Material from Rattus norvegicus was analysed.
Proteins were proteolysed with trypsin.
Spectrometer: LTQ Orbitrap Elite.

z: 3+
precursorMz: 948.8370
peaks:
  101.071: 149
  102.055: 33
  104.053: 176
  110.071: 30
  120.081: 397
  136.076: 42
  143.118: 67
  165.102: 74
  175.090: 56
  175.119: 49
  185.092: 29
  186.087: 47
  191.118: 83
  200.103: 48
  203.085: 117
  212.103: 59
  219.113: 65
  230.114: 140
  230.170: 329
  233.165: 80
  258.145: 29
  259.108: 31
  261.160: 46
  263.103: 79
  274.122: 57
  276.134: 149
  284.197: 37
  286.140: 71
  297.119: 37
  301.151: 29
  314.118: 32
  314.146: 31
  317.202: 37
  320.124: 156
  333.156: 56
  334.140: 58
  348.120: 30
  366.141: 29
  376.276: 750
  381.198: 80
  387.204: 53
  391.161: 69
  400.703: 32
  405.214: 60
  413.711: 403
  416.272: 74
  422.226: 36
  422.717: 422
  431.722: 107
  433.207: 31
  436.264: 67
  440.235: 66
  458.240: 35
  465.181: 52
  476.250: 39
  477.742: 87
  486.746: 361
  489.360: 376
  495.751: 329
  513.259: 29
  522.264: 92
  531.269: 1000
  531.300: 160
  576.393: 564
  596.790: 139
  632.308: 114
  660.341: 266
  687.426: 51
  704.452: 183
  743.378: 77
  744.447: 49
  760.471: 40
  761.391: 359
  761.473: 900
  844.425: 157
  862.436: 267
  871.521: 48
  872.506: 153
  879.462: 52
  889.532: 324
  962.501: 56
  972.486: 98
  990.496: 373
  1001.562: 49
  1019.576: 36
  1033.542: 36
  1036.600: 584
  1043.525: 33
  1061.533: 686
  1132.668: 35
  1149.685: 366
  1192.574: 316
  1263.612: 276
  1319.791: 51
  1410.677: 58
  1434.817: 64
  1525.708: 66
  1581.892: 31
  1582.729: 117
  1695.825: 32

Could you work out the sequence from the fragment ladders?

The precursor m/z of 948.8370 at charge 3+ translates to a neutral mass of 2843.489 Da.

Reading the y ions from the C-terminus, with water plus a proton (19.018) as the start:
y1 376.276: +357.258 = K(+229.16)
y2 489.360: +113.084 = L/I
y3 576.393: +87.033 = S
y4 704.452: +128.059 = Q
y5 761.473: +57.021 = G
y6 889.532: +128.059 = Q
y7 1036.600: +147.068 = F
y8 1149.685: +113.085 = L/I
y10 1319.791: +170.106 = a gap that could be A + V, or G + L/I
y11 1434.817: +115.026 = D
y12 1581.892: +147.075 = F
Spacing between the final y ion and MH+: 1262.60 = an unresolved gap

In the b series, reading runs from the N-terminus and begins at a proton (1.007):
b1 317.202: +316.195 = S with the terminal +229.16
b2 416.272: +99.070 = V
b3 531.300: +115.028 = D
b4 660.341: +129.041 = E
b5 761.391: +101.050 = T
b6 862.436: +101.045 = T
b7 990.496: +128.060 = Q
b8 1061.533: +71.037 = A
b9 1192.574: +131.041 = M
b10 1263.612: +71.038 = A
b11 1410.677: +147.065 = F
b12 1525.708: +115.031 = D
b13 1582.729: +57.021 = G
b14 1695.825: +113.096 = L/I

[TMT6plex]-SVDETTQAMAFDGIIFQGQSLK[TMT6plex], calculated mass 2843.478 Da, is the peptide that was matched. Telling L from I takes more than these masses.

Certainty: 0.99
Annotation: 376.276 y(1) | 489.360 y(2) | 576.393 y(3) | 704.452 y(4) | 761.473 y(5) | 889.532 y(6) | 1036.600 y(7) | 1149.685 y(8) | 1319.791 y(10) | 1434.817 y(11) | 1581.892 y(12) | 317.202 b(1) | 416.272 b(2) | 531.300 b(3) | 660.341 b(4) | 761.391 b(5) | 862.436 b(6) | 990.496 b(7) | 1061.533 b(8) | 1192.574 b(9) | 1263.612 b(10) | 1410.677 b(11) | 1525.708 b(12) | 1582.729 b(13) | 1695.825 b(14) | 687.426 y(4)-NH3 | 744.447 y(5)-NH3 | 871.521 y(6)-H2O | 872.506 y(6)-NH3 | 436.264 y(6)-H2O 2+ | 1019.576 y(7)-NH3 | 1132.668 y(8)-NH3 | 743.378 b(5)-H2O | 844.425 b(6)-H2O | 972.486 b(7)-H2O | 1043.525 b(8)-H2O | 962.501 a(7) | 1033.542 a(8) | 175.090 int AM-CO | 186.087 int QG | 191.118 int AF-CO | 200.103 int QA | 203.085 int AM | 212.103 int TQ-H2O | 219.113 int AF | 230.114 int TQ | 233.165 int IF-CO | 261.160 int IF | 263.103 int FD | 274.122 int AMA | 276.134 int FQ | 284.197 int GII | 286.140 int DGI | 301.151 int TQA | 314.146 int QGQ | 320.124 int FDG | 333.156 int FQG | 334.140 int AFD | 391.161 int AFDG | 433.207 int FDGI | 465.181 int MAFD | 101.071 imm Q | 102.055 imm E | 104.053 imm M | 120.081 imm F | 230.170 whole tag